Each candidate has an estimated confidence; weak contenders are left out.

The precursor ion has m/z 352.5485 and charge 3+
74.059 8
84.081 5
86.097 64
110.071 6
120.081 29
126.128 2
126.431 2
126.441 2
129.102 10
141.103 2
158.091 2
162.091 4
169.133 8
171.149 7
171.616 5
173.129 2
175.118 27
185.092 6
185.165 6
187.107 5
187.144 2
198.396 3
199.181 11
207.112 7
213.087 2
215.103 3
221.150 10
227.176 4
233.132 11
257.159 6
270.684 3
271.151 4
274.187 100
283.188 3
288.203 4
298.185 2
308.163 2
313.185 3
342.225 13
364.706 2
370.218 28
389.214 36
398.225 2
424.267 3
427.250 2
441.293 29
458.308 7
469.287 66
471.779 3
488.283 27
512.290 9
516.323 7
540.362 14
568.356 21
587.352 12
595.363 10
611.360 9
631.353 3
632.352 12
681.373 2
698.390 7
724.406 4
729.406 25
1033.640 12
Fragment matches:
ion	m/z
y1-NH3+	158.091
y1+	175.118
internal VD-CO	187.107
internal VD	215.103
y2-NH3+	257.159
b3+	271.151
y2+	274.187
a4+	342.225
b4+	370.218
y3+	389.214
a5+	441.293
b5+	469.287
y4+	488.283
a6+	540.362
b6+	568.356
y5+	587.352
Sequence: GRGVVVVDVR, probability 99%
Mods: none; Molecular formula: C45H82N16O13; Share of listed intensity explained: 53%; Bond coverage: 7 of 9; Taxon: Sordaria macrospora

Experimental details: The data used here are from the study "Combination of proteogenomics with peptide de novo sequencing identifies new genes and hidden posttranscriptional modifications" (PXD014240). Taxonomy: Sordaria macrospora. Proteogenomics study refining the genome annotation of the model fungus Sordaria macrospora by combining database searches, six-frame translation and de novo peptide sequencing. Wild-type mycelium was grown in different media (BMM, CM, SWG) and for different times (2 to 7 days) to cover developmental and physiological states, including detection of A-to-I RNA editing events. Experimental condition: strain: R19027 (wild type); genotype: wild type; genome: PRJNA391581; material: mycelium; time: 7 days; medium: BMM liquid medium; method: trypsin digestion, pH 8. Digestion enzyme: trypsin.